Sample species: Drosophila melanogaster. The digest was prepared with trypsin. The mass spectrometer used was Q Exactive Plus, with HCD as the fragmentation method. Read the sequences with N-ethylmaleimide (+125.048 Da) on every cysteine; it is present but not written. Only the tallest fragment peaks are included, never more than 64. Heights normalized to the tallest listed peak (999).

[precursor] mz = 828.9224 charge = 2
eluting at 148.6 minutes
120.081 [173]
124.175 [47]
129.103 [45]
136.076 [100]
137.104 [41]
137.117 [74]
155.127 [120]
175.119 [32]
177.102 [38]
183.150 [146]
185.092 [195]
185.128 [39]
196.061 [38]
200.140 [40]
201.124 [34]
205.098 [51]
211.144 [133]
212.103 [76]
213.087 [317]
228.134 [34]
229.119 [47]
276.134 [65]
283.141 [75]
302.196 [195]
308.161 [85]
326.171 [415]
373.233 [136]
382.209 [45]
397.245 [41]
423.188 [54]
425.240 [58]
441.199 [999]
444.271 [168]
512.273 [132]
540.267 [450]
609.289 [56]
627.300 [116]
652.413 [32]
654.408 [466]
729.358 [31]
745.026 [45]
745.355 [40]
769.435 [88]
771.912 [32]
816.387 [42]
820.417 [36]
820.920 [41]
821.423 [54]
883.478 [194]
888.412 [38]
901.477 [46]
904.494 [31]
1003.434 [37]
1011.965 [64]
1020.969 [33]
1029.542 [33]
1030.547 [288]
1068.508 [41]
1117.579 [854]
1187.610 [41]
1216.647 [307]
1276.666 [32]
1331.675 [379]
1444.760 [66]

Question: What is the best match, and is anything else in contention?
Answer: DPLDVSFNDPIAAFK[Label:13C(6)15N(2)] - 99%

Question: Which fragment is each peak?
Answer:
mz,ion
120.081,imm. F
137.117,y(1)-18
155.127,y(1)
183.150,PL-28 internal
185.092,a(2)
185.128,IA internal
201.124,LD-28 internal
211.144,PL internal
213.087,b(2)
229.119,LD internal
302.196,y(2)
308.161,b(3)-18
326.171,b(3)
373.233,y(3)
423.188,b(4)-18
425.240,PLDV internal
441.199,b(4)
444.271,y(4)
512.273,a(5)
540.267,b(5)
609.289,b(6)-18
627.300,b(6)
654.408,y(6)
769.435,y(7)
820.417,prec-17^2
820.920,prec-17^2+i
821.423,prec-17^2+2i
883.478,y(8)
888.412,b(8)
1003.434,b(9)
1030.547,y(9)
1117.579,y(10)
1216.647,y(11)
1331.675,y(12)
1444.760,y(13)

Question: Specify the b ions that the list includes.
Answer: b2, b3, b4, b5, b6, b8 and b9.

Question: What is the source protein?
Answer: Proline dehydrogenase 1, mitochondrial (slgA, Q04499), residues 112 to 126.

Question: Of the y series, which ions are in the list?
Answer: y1, y2, y3, y4, y6, y7, y8, y9, y10, y11, y12 and y13.